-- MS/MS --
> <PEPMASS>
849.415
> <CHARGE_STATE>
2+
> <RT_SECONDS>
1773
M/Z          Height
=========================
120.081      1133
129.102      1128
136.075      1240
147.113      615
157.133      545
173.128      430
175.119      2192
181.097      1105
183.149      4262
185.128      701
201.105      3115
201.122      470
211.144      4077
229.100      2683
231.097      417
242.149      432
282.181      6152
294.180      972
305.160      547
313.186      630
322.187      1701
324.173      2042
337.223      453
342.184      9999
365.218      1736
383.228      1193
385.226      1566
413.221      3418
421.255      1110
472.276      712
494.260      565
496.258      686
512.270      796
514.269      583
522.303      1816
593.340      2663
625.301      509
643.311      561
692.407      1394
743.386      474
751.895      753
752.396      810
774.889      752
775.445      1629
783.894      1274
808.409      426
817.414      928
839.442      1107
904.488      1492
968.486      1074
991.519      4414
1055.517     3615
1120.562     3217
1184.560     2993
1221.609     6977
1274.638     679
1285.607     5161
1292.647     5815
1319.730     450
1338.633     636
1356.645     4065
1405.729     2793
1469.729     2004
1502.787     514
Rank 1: MPLATESEM(ox)VATVFR
Posterior probability: 0.99
Modifications: oxidation on M9; Elemental formula: C73H120N18O24S2; Theoretical neutral mass: 1696.8164 Da; Intensity explained: 90%; From protein: Beta-lactamase domain protein (Cthe_1485, A3DFI5); Location: 303-317; Protein's organism: Acetivibrio thermocellus; Measured neutral mass: 1696.815 Da
Annotated peaks: 175.119: y1, 322.187: y2, 421.255: y3, 522.303: y4, 593.340: y5, 692.407: y6, 839.442: y7, 968.486: y8, 1055.517: y9, 1184.560: y10, 1285.607: y11, 1356.645: y12, 1469.729: y13, 783.894: y14++, 229.100: b2, 342.184: b3, 413.221: b4, 514.269: b5, 643.311: b6, 305.160: y2-NH3, 775.445: y7-CH4SO, 904.488: y8-CH4SO, 991.519: y9-CH4SO, 1120.562: y10-CH4SO, 1221.609: y11-CH4SO, 1292.647: y12-CH4SO, 1338.633: y12-H2O, 1405.729: y13-CH4SO, 1502.787: y14-CH4SO, 751.895: y14-CH4SO++, 774.889: y14-H2O++, 324.173: b3-H2O, 496.258: b5-H2O, 625.301: b6-H2O, 201.105: a2, 385.226: a4, 817.414: p-CH4SO++, 157.133: LA-CO internal, 173.128: TV-CO internal, 183.149: PL-CO internal, 185.128: LA internal, 201.122: TV internal, 211.144: PL internal, 231.097: TE internal, 282.181: PLA internal, 383.228: PLAT internal, 512.270: PLATE internal, 120.081: imm(F), 752.396: y14-CH4SO++ isotope

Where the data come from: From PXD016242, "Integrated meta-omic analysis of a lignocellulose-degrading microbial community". Sample details: organism: SEM1b microbial consortium (Ruminiclostridium thermocellum, Coprothermobacter proteolyticus, Methanothermobacter thermautotrophicus and others); material: cells from culture; medium: spruce cellulose medium; time: 18 h. The proteins had been digested by trypsin. The spectra come from Q Exactive, and fragmentation was by HCD.